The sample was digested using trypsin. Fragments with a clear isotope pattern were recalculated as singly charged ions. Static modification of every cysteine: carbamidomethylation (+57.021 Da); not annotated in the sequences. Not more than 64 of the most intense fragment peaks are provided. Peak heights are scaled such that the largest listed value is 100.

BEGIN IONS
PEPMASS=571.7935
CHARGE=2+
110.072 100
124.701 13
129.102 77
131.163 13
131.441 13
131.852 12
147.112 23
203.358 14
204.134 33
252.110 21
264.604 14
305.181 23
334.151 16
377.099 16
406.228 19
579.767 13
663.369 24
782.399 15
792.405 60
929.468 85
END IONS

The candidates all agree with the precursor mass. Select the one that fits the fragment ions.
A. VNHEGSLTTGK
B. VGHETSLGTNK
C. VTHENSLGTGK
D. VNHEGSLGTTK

(A)
b and y ions matched: 7 for A, 1 for B, 3 for C and 5 for D.

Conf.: almost certain, 99%
Explained peaks: imm H 110.072, y1-H2O 129.102, y1 147.112, y2 204.134, internal NH 252.110, y3 305.181, b3-NH3 334.151, y4 406.228, y7 663.369, y8 792.405, y9 929.468